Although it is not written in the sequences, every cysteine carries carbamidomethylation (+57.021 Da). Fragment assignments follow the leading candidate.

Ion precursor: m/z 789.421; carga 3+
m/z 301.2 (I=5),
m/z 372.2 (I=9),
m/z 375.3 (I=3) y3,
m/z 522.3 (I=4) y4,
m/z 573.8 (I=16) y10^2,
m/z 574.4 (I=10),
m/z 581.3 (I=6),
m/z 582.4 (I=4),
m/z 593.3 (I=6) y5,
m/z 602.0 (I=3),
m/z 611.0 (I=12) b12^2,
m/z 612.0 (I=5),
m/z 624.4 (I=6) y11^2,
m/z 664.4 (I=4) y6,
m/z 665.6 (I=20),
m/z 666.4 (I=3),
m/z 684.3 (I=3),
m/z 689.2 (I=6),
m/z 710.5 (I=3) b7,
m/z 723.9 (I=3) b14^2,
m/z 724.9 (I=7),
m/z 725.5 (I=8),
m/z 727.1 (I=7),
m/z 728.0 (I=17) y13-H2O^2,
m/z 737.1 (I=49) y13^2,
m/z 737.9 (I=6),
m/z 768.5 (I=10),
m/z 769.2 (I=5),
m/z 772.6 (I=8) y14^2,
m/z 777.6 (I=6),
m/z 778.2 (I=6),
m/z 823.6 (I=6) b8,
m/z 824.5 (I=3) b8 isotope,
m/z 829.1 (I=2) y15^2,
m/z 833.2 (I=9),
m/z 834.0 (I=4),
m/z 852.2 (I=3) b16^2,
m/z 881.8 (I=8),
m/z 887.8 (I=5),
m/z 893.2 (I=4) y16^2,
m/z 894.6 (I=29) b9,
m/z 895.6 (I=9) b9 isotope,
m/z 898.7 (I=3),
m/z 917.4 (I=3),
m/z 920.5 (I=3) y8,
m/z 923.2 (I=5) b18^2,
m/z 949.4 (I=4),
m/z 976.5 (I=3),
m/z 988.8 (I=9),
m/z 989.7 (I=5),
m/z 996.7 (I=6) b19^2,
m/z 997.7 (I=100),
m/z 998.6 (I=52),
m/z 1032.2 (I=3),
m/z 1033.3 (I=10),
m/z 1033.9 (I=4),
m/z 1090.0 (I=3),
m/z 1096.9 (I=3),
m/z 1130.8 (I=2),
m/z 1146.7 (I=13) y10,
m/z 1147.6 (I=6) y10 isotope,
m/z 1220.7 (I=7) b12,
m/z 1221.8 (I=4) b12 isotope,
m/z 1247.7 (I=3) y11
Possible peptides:
  KASPVVQLAPQTPEQQAAFAER, probability 99%
Modified residues: none; Source protein: HotDog ACOT-type domain-containing protein (CHLRE_01g037350v5, A0A2K3E750); Residues: 293-314; Taxon: Chlamydomonas reinhardtii; Precursor neutral mass: 2365.241 Da; Stretches of unproven order: K1-V6, P10-Q11, P13-E14, A20-R22

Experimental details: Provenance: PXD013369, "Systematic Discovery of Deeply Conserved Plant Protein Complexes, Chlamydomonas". Sampled organism(s): Chlamydomonas reinhardtii. Conditions of this sample: run type: fraction series; strain: UTEX 2337 (cell wall-less); material: whole cells; extract: nuclear extract (CelLytic PN kit); method: size exclusion fractionation (BioSep-SEC-s4000), Orbitrap Fusion; fraction: 27. Protein cleavage by trypsin. MS2 resolution: low (0.5 m/z tolerance).